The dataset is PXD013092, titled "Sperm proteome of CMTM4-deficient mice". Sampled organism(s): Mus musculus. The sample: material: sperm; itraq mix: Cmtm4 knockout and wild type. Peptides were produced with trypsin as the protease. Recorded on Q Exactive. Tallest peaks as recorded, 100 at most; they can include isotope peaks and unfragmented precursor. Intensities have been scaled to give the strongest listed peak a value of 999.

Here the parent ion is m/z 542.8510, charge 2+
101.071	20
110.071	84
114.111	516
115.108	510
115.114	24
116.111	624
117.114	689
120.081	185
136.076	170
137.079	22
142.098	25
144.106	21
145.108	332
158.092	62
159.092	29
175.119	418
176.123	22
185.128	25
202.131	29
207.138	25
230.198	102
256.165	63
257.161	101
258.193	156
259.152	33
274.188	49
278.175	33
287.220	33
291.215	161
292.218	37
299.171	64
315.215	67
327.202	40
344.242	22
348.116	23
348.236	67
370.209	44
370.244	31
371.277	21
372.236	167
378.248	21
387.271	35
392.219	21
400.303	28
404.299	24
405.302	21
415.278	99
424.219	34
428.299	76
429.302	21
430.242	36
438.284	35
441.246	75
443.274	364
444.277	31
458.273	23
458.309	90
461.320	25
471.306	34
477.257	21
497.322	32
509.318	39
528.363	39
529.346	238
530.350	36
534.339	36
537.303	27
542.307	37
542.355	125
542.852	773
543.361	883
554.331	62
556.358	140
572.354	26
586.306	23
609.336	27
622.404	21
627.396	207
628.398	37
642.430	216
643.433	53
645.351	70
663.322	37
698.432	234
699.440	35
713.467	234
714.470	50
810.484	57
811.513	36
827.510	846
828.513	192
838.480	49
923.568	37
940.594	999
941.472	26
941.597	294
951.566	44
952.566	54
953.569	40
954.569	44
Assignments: y1 (175.12) | y2 (274.19) | y3 (387.27) | y4 (458.31) | y5 (529.35) | y6 (642.43) | y7 (713.47) | y8 (827.51) | b1 (258.19) | b2 (372.24) | b3 (443.27) | b4 (556.36) | b5 (627.40) | b6 (698.43) | b7 (811.51) | y1-NH3 (158.09) | y2-NH3 (257.16) | y3-NH3 (370.24) | y8-NH3 (810.48) | a1 (230.20) | a2 (344.24) | a3 (415.28) | a4 (528.36) | parent-NH3++ (534.34) | parent++ (542.85) | int AL (185.13) | int ALA (256.17) | int NAL (299.17) | int ALAA (327.20) | int NALA (370.21) | intact tag (145.11) | reporter ion (114.11) | reporter ion (115.11) | reporter ion (115.11) | reporter ion (116.11) | reporter ion (117.11) | y1 13C (176.12) | b3 13C (444.28) | y5 13C (530.35) | b5 13C (628.40) | y6 13C (643.43) | b6 13C (699.44) | y7 13C (714.47) | y8 13C (828.51)
Best hit: (itraq4)-LNALAAIVR
How sure: 99%
Formula: C46[13C]3H89N14[15N]O12
Theoretical neutral mass: 1083.6886 Da
Explained intensity: 64%
From protein: Dynein, axonemal, heavy chain 6 (Dnah6, E9Q0B6)
Position in protein: 1354-1362
Species: Mus musculus
Neutral mass: 1083.687 Da